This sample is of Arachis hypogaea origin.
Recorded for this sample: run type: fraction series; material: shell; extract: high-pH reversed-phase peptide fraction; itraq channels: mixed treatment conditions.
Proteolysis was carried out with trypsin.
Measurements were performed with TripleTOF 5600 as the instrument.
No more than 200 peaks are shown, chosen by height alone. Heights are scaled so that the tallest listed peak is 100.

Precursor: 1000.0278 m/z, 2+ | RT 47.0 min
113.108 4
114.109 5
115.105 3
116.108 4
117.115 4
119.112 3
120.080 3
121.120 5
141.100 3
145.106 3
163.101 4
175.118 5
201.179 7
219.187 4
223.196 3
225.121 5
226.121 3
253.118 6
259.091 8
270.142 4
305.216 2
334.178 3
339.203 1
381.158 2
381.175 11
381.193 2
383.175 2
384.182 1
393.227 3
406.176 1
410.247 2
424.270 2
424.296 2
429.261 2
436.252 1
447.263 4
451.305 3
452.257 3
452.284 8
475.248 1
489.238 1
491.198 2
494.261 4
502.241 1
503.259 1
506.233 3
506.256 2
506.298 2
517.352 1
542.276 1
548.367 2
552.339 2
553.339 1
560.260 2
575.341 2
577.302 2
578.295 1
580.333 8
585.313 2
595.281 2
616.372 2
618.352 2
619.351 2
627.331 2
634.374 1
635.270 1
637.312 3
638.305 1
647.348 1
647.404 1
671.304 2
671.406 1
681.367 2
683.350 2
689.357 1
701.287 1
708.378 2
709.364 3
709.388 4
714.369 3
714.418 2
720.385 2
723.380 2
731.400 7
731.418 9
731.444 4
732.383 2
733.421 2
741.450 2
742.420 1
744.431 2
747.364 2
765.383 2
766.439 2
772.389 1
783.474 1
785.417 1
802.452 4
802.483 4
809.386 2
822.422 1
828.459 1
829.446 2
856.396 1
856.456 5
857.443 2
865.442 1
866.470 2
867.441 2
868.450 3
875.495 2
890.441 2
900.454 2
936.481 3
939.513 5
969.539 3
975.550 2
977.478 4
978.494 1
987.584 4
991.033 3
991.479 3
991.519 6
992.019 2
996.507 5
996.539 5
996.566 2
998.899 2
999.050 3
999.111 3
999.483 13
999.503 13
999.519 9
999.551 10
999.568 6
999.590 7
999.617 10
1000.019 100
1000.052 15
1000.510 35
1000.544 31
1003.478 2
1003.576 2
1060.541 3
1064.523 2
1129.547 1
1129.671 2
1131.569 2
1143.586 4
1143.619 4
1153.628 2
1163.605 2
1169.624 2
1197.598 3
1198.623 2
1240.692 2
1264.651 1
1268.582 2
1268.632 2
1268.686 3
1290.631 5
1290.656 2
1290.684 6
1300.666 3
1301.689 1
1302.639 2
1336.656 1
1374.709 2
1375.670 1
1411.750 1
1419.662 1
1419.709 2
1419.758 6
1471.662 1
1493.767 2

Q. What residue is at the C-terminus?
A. Arginine [R].

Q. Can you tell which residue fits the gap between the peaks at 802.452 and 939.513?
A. The distance between the peaks is 137.061, which fits the residue mass of histidine (H), 137.059.

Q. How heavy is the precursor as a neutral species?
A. It comes to 1998.041 Da, via (m/z − 1.00728) × 2.

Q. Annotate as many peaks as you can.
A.
y6	731.42
b2	580.33
b1	452.28
y11	1290.68
precursor-NH3++	991.52
reporter ion	121.12
y9	996.54
reporter ion	114.11
y1	175.12
b4	856.46
y8	939.51
y7	802.45
reporter ion	116.11
b3	709.39
y10	1143.62
reporter ion	113.11
reporter ion	117.12
reporter ion	119.11
b12-H2O++	868.45
y3	393.23
reporter ion	115.11
b7	1197.60
precursor-H2O++	991.03
b6	1060.54
b9++	683.35
b8	1268.63
precursor-NH3++ iso1	992.02
b10	1493.77
y13-H2O++	765.38
y12	1419.71
b10++	747.36
a2	552.34
internal PQL	339.20
y7-NH3	785.42
a4	828.46
y5	634.37
a2 iso1	553.34

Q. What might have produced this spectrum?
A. [+304.2054]-FQEFFGHAPQLFAR
Assignment confidence: near certain, 99%

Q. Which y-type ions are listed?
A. y1, y3, y5, y6, y7, y8, y9, y10, y11 and y12.

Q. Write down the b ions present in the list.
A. b1, b2, b3, b4, b6, b7, b8, b9 and b10.

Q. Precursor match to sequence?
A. Taking 1000.0282 as the calculated m/z, the error equals -0.4 ppm.